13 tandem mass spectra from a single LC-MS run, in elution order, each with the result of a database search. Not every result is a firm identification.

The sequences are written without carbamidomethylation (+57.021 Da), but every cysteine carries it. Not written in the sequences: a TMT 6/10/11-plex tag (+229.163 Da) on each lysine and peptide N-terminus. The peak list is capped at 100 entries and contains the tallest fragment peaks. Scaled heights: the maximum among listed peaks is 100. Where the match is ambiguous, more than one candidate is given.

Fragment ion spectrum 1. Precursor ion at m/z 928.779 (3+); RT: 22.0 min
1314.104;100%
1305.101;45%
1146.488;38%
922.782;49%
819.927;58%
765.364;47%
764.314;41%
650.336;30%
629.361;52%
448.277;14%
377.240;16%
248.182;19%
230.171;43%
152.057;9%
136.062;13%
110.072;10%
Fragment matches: 110.072 is immonium H, 230.171 is cleaved tag, 377.240 is b1, 448.277 is b2, 629.361 is y10^2+, 650.336 is b4, 764.314 is b11^2+, 765.364 is b5, 819.927 is y13^2+, 922.782 is p-18^3+, 1146.488 is b8
Top candidate: FASDDEHDEHDENGATGPVKR - high

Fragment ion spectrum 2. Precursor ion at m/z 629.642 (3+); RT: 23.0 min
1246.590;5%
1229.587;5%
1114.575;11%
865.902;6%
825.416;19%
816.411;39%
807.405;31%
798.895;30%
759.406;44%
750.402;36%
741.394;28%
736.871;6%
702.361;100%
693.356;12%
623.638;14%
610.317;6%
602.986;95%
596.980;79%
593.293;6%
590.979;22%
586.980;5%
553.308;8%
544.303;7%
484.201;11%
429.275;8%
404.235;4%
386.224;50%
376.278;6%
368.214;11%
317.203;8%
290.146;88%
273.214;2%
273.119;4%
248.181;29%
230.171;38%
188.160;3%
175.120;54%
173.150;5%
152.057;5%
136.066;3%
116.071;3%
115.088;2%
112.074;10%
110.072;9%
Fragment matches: 175.120 is y1, 230.171 is cleaved tag, 273.119 is y2-17, 290.146 is y2, 317.203 is b1, 386.224 is b2-98, 484.201 is b2, 544.303 is b6-98^2+, 593.293 is b6^2+, 596.980 is p-98^3+, 610.317 is y8^2+, 623.638 is p-18^3+, 693.356 is y10-18^2+, 702.361 is y10^2+, 736.871 is y11-98^2+, 750.402 is b10-98^2+
Top candidate: SS[Phospho]PSKCPSLDDR - high / SSPS[Phospho]KCPSLDDR - very low
The fragments leave the site open.

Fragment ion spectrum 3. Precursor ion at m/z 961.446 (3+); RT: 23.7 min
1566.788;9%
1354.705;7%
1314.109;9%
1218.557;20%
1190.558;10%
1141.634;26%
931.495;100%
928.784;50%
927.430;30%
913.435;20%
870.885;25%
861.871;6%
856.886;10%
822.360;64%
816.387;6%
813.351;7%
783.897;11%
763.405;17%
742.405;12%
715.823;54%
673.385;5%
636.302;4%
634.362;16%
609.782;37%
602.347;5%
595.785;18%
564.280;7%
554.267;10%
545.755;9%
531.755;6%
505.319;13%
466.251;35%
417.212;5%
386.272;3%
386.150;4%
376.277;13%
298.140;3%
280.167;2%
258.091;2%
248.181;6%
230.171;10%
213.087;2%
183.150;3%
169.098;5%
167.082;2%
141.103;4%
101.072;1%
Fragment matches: 101.072 is immonium Q, 141.103 is int. PA-28, 169.098 is int. PA, 213.087 is int. PD, 230.171 is cleaved tag, 258.091 is int. CP, 298.140 is int. PAE, 376.277 is y1, 386.150 is int. PCQ, 386.272 is b1, 417.212 is b5^2+, 466.251 is y6^2+, 505.319 is y2, 545.755 is b7^2+, 602.347 is b3, 609.782 is b8^2+, 634.362 is y3, 673.385 is b4, 715.823 is b10^2+, 763.405 is y4, 783.897 is y13-98^2+, 816.387 is b5-17, 822.360 is b13-98^2+, 870.885 is b14-98^2+, 913.435 is b6-17, 927.430 is b15-98^2+, 928.784 is p-98^3+, 931.495 is y6, 1141.634 is y8, 1190.558 is a8, 1218.557 is b8, 1354.705 is y11-98, 1566.788 is y13-98
Top candidate: RSEACPCQPDSGS[Phospho]PLPAEEEK - high / RSEACPCQPDS[Phospho]GSPLPAEEEK - very low
The fragments leave the site open.

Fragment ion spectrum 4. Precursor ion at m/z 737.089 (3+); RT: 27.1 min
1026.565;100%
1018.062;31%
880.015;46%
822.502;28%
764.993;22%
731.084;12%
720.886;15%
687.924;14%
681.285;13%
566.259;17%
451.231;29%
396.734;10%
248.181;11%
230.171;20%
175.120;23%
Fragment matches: 175.120 is y1, 230.171 is cleaved tag, 451.231 is y3, 566.259 is y4, 681.285 is y5, 731.084 is p-18^3+, 764.993 is b8^2+, 822.502 is b9^2+, 880.015 is b10^2+, 1018.062 is b12^2+
Top candidate: AKVGELKDDDFER - high

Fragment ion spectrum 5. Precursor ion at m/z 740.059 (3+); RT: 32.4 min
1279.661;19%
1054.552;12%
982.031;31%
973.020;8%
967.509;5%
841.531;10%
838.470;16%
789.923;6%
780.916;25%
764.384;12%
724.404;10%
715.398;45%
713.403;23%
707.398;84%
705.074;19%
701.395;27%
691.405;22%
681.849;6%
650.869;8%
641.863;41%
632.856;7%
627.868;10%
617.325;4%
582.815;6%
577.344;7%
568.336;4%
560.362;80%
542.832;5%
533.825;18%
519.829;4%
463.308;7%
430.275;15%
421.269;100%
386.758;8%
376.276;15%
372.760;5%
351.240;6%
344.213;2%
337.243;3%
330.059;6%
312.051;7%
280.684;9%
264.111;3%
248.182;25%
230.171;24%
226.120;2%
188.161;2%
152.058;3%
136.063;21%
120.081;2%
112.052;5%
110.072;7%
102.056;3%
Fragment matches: 102.056 is immonium E, 120.081 is immonium F, 226.120 is int. PQ, 230.171 is cleaved tag, 280.684 is y3^2+, 344.213 is b1, 351.240 is b2^2+, 376.276 is y1, 386.758 is b3^2+, 421.269 is b4-98^2+, 463.308 is y2, 533.825 is b6-98^2+, 560.362 is y3, 577.344 is b7-98^2+, 582.815 is b6^2+, 617.325 is b7-18^2+, 641.863 is b8-98^2+, 681.849 is b8-18^2+, 691.405 is y4, 707.398 is p-98^3+, 715.398 is b9-98^2+, 764.384 is b9^2+, 780.916 is b10-98^2+, 838.470 is y5, 841.531 is b4-98, 967.509 is y6, 1054.552 is y7, 1279.661 is y9
Top candidate: NKAS[Phospho]PQSEFMPSK - very high

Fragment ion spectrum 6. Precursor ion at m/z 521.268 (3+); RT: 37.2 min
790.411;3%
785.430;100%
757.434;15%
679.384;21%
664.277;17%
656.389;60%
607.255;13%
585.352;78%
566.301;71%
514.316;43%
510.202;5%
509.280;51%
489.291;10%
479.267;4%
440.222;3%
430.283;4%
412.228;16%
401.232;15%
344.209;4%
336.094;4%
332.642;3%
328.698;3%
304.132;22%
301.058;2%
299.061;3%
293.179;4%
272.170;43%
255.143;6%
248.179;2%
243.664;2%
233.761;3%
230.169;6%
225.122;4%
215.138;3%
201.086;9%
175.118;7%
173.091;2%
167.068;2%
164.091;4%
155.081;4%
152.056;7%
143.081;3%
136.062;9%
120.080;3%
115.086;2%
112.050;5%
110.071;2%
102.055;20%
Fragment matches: 102.055 is immonium E, 115.086 is int. AA-28, 143.081 is int. AA, 155.081 is int. GP, 173.091 is int. AE-28, 175.118 is y1, 201.086 is int. AE, 230.169 is cleaved tag, 255.143 is y2-17, 272.170 is y2, 304.132 is y5^2+, 332.642 is y6^2+, 336.094 is int. PAS[Phospho], 344.209 is b1, 401.232 is b2, 412.228 is y4-98, 509.280 is y5-98, 510.202 is y4, 514.316 is b3, 566.301 is y6-98, 585.352 is b4, 607.255 is y5, 656.389 is b5, 664.277 is y6, 679.384 is y7-98, 757.434 is a6, 785.430 is b6
Top candidate: NGLAAELGPAS[Phospho]PR - very high

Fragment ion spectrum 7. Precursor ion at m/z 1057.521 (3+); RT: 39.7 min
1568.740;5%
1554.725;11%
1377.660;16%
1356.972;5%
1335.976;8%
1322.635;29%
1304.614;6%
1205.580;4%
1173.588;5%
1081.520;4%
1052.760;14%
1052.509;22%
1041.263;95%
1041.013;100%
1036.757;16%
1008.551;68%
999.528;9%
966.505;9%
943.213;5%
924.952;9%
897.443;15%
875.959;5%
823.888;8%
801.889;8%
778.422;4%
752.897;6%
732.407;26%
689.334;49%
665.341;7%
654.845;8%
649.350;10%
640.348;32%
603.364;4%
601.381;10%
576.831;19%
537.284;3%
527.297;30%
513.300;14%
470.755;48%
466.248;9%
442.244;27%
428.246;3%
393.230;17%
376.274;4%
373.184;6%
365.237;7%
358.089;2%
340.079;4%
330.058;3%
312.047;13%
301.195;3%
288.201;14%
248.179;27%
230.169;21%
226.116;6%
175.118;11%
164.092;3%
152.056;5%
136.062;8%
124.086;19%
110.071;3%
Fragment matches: 110.071 is immonium H, 175.118 is y1, 226.116 is int. APG, 230.169 is cleaved tag, 373.184 is int. PQF, 466.248 is y4, 513.300 is b3-17, 537.284 is y5, 640.348 is b12-98^2+, 665.341 is y7, 689.334 is b12^2+, 752.897 is b14-98^2+, 778.422 is y8, 801.889 is b14^2+, 875.959 is b16-98^2+, 897.443 is y18^2+, 924.952 is b16^2+, 966.505 is y10, 1052.509 is b9, 1081.520 is y11, 1173.588 is y24^2+, 1304.614 is y14-18, 1322.635 is y14, 1377.660 is b12
Top candidate: RGSGS[Phospho]ALGGPLDPQFVGPSDTSLGAAPGHR - low / RGS[Phospho]GSALGGPLDPQFVGPSDTSLGAAPGHR - very low
The fragments leave the site open.

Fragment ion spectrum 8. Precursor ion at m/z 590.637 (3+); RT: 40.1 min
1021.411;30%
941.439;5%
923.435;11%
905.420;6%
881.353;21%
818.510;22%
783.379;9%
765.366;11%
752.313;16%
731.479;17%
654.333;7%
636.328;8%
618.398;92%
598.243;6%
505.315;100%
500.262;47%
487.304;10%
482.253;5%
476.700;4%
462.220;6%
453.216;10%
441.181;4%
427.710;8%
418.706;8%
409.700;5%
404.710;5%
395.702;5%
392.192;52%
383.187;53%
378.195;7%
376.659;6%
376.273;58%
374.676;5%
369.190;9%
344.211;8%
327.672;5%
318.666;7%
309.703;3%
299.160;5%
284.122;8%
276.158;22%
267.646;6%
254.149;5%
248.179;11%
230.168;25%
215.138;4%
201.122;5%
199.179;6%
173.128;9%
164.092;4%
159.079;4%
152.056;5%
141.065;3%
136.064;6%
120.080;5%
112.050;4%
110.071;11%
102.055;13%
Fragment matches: 102.055 is immonium E, 173.128 is int. SL-28, 201.122 is int. SL, 230.168 is cleaved tag, 284.122 is int. PGE, 309.703 is y3^2+, 344.211 is b1, 376.273 is y1, 487.304 is y2-18, 500.262 is b3-98, 505.315 is y2, 598.243 is b3, 618.398 is y3, 654.333 is b5-98, 731.479 is y4, 752.313 is b5, 783.379 is b6-98, 818.510 is y5, 881.353 is b6, 941.439 is b8-98, 1021.411 is b8-18
Top candidate: NSS[Phospho]PGEASLLEK - moderate / NS[Phospho]SPGEASLLEK - very low
The fragments leave the site open.

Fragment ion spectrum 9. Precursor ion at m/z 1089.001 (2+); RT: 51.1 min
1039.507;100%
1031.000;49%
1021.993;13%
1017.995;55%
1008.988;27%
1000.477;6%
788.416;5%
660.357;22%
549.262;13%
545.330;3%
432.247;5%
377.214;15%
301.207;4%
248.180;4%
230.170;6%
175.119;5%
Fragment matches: 175.119 is y1, 230.170 is cleaved tag, 301.207 is b1, 377.214 is y3, 432.247 is b2, 545.330 is b3, 549.262 is y5, 660.357 is b4, 788.416 is b5
Top candidate: AMLDQLMGTS[Phospho]RDGDTTR - moderate / AMLDQLMGT[Phospho]SRDGDTTR - very low
The fragments leave the site open.

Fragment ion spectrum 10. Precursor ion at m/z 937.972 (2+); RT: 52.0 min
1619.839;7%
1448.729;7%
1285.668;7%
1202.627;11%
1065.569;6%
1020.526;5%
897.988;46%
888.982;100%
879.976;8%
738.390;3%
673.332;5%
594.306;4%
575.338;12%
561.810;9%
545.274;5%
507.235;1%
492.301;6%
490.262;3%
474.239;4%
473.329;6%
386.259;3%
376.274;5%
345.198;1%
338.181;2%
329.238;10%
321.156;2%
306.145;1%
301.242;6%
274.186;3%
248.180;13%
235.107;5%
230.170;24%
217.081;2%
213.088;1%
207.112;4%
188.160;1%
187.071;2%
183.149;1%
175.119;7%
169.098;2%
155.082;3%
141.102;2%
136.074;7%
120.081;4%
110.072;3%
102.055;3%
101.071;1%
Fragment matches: 102.055 is immonium E, 110.072 is immonium H, 136.074 is immonium Y, 175.119 is y1, 230.170 is cleaved tag, 301.242 is a1, 321.156 is y2-17, 329.238 is b1, 338.181 is y2, 492.301 is b2, 507.235 is y3-17, 575.338 is b3-98, 738.390 is y5, 888.982 is p-98^2+, 1065.569 is y8, 1202.627 is y9, 1285.668 is y10-98, 1448.729 is y11-98
Top candidate: VYT[Phospho]HEVVTLWYR - very high

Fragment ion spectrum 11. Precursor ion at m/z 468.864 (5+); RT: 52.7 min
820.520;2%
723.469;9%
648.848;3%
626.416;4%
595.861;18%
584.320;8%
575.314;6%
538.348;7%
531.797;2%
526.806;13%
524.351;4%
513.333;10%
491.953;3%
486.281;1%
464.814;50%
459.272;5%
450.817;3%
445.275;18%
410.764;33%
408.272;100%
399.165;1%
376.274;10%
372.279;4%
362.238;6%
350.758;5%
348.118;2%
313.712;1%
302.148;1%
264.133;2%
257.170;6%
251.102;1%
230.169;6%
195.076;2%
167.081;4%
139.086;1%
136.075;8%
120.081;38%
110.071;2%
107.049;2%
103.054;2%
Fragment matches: 110.071 is immonium H, 120.081 is immonium F, 136.075 is immonium Y, 230.169 is cleaved tag, 257.170 is y2^2+, 313.712 is y3^2+, 350.758 is b2^2+, 362.238 is y4^2+, 376.274 is y1, 408.272 is b3^2+, 410.764 is y5^2+, 445.275 is y6-98^2+, 464.814 is b4^2+, 513.333 is y2, 526.806 is y7-98^2+, 538.348 is b5^2+, 584.320 is y8-98^2+, 595.861 is b6^2+, 626.416 is y3, 723.469 is y4, 820.520 is y5
Top candidate: LKDLFDYS[Phospho]PPLHK - very high

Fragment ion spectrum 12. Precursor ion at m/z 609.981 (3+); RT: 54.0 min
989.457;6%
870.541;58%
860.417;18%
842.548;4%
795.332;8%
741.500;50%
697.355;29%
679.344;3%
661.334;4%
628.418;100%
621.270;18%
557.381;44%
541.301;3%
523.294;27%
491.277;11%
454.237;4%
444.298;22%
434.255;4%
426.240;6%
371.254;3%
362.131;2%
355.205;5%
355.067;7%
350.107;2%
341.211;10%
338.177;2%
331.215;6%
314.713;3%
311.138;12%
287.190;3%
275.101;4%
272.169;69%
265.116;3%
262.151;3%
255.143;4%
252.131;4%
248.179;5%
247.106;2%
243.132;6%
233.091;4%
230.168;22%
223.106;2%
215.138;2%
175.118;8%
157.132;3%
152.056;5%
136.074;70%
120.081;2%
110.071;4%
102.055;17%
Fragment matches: 102.055 is immonium E, 136.074 is immonium Y, 175.118 is y1, 215.138 is int. LE-28, 230.168 is cleaved tag, 243.132 is int. LE, 255.143 is y2-17, 262.151 is y5-98^2+, 272.169 is y2, 311.138 is y5^2+, 331.215 is b1, 350.107 is int. PAT[Phospho], 355.205 is y3-98, 426.240 is y4-98, 444.298 is b2, 523.294 is y5-98, 557.381 is b3, 621.270 is y5, 628.418 is b4, 697.355 is y7-98, 741.500 is b5, 795.332 is y7, 842.548 is a6, 860.417 is y8-98, 870.541 is b6, 989.457 is y9-98
Top candidate: TILALEYSSPAT[Phospho]PR - very high

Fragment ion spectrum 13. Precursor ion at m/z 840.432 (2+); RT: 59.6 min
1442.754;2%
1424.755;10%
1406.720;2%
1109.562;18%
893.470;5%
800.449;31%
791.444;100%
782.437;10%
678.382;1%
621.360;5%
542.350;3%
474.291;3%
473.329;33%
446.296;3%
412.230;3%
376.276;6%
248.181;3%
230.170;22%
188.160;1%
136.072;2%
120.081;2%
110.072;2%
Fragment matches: 120.081 is immonium F, 230.170 is cleaved tag, 376.276 is y1, 446.296 is a2, 473.329 is y2, 474.291 is b2, 542.350 is y3-98, 621.360 is b3, 678.382 is b4, 791.444 is p-98^2+, 893.470 is b6, 1109.562 is b8-98
Top candidate: PFFGNTFS[Phospho]PK - very high

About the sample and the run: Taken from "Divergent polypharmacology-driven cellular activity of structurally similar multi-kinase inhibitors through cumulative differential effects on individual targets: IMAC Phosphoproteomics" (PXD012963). organism=Homo sapiens. Conditions of this sample: strain: NCI-H1155; material: cells; health: lung cancer cell line; dose: 1 µM; time: 3 h; extract: IMAC phosphopeptide enrichment; tmt channels: DMSO vehicle, foretinib, cabozantinib (duplicates each). Digestion protease: trypsin. The instrument was Q Exactive.